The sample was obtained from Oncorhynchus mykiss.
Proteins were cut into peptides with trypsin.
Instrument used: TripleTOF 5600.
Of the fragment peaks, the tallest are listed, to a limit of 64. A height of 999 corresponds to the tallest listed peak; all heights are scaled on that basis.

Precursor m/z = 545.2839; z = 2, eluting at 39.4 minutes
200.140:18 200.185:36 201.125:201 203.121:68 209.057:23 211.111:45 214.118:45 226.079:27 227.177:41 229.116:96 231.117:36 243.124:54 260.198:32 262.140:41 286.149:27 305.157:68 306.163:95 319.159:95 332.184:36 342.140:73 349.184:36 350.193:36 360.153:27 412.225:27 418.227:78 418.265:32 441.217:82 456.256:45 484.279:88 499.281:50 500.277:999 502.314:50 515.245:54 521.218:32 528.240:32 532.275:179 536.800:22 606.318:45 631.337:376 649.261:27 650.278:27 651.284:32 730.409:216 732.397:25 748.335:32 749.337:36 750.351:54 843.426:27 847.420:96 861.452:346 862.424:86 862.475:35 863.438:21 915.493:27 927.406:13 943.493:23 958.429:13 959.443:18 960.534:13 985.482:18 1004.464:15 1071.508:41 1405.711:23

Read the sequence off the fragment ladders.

From precursor m/z 545.2839 and charge 2+, the neutral mass comes to 1088.553 Da.

The y series goes from the C-terminus, and its starting value is water plus a proton (19.018):
y2 262.140: +243.122 = a gap that may be D + K, or R + S (this step gives no order)
y3 319.159: +57.019 = G
y4 418.227: +99.068 = V
y5 532.275: +114.048 = N
y6 631.337: +99.062 = V
y7 730.409: +99.072 = V
y8 861.452: +131.043 = M
y9 960.534: +99.082 = V
Taking the last y ion from MH+ leaves 129.03 = E

b series, N-terminal end first, starting from the mass of a proton (1.007):
b2 229.116: +228.109 = a gap that may be D + L/I, or E + V, or M + P (this step gives no order)
b3 360.153: +131.037 = M

So far the sequence reads EVMVVNVG(243.122 Da), with masses in place of the unread parts.

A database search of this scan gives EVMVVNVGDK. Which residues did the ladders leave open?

243.122 Da is DK, whose residues add up to 243.122.
Peptide mass: 1088.554 Da (calculated).

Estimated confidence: confident
Interpreted peaks: 262.140 -> y2, 319.159 -> y3, 418.227 -> y4, 532.275 -> y5, 631.337 -> y6, 730.409 -> y7, 861.452 -> y8, 960.534 -> y9, 229.116 -> b2, 360.153 -> b3, 515.245 -> y5-17, 843.426 -> y8-18, 943.493 -> y9-17, 211.111 -> b2-18, 441.217 -> b4-18, 201.125 -> a2, 203.121 -> internal VM-28, 214.118 -> internal VN, 231.117 -> internal VM